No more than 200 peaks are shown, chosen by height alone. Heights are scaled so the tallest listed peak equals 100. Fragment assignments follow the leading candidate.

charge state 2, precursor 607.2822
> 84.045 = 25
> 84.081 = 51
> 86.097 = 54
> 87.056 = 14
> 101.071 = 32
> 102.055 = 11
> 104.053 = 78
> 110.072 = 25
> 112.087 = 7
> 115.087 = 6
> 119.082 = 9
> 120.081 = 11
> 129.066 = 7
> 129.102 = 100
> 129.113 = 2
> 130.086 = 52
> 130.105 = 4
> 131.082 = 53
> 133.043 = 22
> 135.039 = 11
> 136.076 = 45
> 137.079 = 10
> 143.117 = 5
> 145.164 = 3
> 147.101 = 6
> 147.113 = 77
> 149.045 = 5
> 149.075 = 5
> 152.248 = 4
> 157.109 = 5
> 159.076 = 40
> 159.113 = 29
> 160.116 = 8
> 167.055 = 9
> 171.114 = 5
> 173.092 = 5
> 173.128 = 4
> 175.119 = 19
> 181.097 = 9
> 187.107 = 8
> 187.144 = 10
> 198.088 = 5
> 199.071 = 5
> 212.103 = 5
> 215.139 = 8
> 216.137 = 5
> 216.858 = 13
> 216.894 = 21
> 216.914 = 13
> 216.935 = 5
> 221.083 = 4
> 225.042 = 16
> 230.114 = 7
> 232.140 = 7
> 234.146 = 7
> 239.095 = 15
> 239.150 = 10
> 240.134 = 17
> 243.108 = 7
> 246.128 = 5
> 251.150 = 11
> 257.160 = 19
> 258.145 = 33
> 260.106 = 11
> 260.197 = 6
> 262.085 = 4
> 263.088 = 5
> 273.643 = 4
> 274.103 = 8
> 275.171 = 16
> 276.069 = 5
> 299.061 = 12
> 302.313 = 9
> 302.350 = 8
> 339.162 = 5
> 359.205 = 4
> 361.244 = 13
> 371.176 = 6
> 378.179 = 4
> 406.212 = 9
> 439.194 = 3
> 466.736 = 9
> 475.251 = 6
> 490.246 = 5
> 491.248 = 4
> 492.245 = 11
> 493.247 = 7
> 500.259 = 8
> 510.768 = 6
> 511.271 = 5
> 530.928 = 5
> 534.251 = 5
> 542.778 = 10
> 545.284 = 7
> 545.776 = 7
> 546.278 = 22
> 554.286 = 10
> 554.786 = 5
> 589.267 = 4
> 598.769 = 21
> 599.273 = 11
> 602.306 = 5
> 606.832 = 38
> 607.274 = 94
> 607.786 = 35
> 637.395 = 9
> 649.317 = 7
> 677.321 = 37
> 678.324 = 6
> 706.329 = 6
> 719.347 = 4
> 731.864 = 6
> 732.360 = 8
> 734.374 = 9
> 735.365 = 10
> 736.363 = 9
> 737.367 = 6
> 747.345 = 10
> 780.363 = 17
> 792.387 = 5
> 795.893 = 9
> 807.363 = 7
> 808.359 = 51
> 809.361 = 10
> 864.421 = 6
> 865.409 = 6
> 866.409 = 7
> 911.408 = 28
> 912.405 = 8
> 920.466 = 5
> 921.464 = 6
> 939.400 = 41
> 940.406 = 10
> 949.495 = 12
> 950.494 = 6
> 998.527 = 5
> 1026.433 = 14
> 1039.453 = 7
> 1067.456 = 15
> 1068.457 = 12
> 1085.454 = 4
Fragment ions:
  84.045 imm. Q-NH3
  84.081 imm. K-NH3
  87.056 imm. N
  101.071 imm. Q
  104.053 imm. M
  112.087 imm. R-NH3
  120.081 imm. F
  129.102 y_1-H2O
  129.113 a_1
  130.086 y_1-NH3
  130.105 y_1-H2O M+1
  147.113 y_1
  257.160 y_2-H2O
  258.145 y_2-NH3
  273.643 b_4^2
  275.171 y_2
  339.162 b_5^2
  406.212 y_3
  546.278 b_4
  598.769 precursor-NH3^2
  599.273 precursor-NH3^2 M+1
  677.321 b_5
  678.324 b_5 M+1
  780.363 a_6
  808.359 b_6
  809.361 b_6 M+1
  911.408 a_7
  912.405 a_7 M+1
  939.400 b_7
  940.406 b_7 M+1
  1067.456 b_8
  1068.457 b_8 M+1
First choice: RFNQMMMQK (confidence 0.90)
Mods: none
Calculated monoisotopic mass: 1212.5566 Da
Error: -5.6 ppm
Protein: Gamma giardin (QR46_3560, A0A132NQX6)
Species: Giardia duodenalis
Observed mass: 1212.550 Da

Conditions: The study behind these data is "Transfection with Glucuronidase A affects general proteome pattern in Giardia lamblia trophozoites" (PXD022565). The sample originates from Giardia duodenalis assemblage B. Sample conditions: strain: WBC6; material: trophozoites; genotype: wild type (untransfected); medium: modified TYI-S-33. Protease for the digest: trypsin. The instrument in this experiment was Q Exactive HF; ions were fragmented by HCD.